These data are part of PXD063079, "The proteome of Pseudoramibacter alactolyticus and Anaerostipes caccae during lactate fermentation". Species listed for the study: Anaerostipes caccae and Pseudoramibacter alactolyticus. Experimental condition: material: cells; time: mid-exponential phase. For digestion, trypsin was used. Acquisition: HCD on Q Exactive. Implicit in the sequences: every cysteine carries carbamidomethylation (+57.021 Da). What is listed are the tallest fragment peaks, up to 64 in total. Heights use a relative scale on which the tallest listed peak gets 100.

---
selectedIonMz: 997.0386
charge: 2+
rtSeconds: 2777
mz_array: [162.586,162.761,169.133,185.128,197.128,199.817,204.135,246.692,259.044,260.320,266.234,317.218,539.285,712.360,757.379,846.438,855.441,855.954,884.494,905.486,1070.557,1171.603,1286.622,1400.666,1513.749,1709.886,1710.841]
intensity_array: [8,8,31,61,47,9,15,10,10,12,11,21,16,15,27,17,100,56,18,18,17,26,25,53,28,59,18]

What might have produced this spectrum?
LAVPVINDTADYKFEIGK
Assignment confidence: confident

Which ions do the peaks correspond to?
* 169.133 = internal VP-CO
* 185.128 = b2
* 197.128 = internal VP
* 204.135 = y2
* 317.218 = y3
* 539.285 = internal PVIND
* 757.379 = y13^2
* 846.438 = y15-H2O^2
* 855.441 = y15^2
* 884.494 = y7
* 1070.557 = y9
* 1171.603 = y10
* 1286.622 = y11
* 1400.666 = y12
* 1513.749 = y13
* 1709.886 = y15